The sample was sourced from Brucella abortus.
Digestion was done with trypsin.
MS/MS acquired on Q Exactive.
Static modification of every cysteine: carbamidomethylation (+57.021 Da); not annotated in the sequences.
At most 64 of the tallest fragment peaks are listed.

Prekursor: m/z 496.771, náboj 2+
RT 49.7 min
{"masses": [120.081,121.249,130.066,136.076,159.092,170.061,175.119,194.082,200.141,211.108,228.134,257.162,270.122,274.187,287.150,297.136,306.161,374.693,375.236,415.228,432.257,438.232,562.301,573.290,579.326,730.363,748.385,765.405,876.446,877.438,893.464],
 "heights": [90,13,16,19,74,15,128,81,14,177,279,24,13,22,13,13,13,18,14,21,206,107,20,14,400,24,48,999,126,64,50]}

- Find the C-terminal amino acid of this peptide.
  Arginine, R.

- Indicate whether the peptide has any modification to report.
  No, none.

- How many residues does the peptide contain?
  8 residues long.

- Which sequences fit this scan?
  VQWFGTVR
Posterior probability: 99%

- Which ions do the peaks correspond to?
  175.119	y1
274.187	y2
375.236	y3
432.257	y4
579.326	y5
765.405	y6
893.464	y7
228.134	b2
257.162	y2-NH3
415.228	y4-NH3
562.301	y5-NH3
748.385	y6-NH3
374.693	y6-NH3²⁺
438.232	y7-H2O²⁺
211.108	b2-NH3
200.141	a2
120.081	F immonium
159.092	W immonium

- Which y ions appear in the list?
  y1, y2, y3, y4, y5, y6 and y7.

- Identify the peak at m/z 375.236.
  mz=375.236; ion=y3; description=the last 3 residues (TVR), charge 1+